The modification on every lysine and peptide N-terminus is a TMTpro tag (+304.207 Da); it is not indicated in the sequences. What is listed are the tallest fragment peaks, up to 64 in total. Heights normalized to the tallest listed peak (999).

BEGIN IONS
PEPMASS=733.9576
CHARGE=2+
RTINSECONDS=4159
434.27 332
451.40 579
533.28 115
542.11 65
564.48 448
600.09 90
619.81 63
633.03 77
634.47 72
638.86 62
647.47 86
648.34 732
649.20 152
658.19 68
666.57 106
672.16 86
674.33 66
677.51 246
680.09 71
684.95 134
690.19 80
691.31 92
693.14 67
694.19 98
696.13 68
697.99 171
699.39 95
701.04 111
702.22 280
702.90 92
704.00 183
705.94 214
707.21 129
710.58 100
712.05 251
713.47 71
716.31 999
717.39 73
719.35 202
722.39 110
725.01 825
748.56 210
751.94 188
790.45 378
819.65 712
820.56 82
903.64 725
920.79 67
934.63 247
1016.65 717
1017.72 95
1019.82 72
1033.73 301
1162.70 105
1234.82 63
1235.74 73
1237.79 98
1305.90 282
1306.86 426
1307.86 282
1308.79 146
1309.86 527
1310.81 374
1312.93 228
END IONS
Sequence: EVDAALLK, 0.99
Monoisotopic mass: 1465.9001 Da
Matched intensity: 49%
Measured neutral mass: 1465.901 Da
Fragment assignments:
b1 434.27
y1 451.40
b2 533.28
y2 564.48
b3 648.34
b3 iso1 649.20
y3 677.51
b4 719.35
precursor-H2O^2 725.01
y4 748.56
b5 790.45
y5 819.65
y5 iso1 820.56
b6 903.64
y6 934.63
b7 1016.65
b7 iso1 1017.72
y7 1033.73

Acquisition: The material is from Drosophila melanogaster. Streptavidin pull-down of biotinylated proteins from larval brains, on-bead LysC/trypsin digestion, TMTpro labelling, high-pH reversed-phase fractionation; nanoLC C18 on Orbitrap Fusion Lumos, data-dependent SPS-MS3 reporter quantitation. Sample details: material: larval brain; extract: streptavidin pull-down of biotinylated proteins. For digestion, trypsin was used. Fragmentation: CID; instrument: Orbitrap Fusion Lumos. Expect fragment mass errors of up to 0.5 m/z.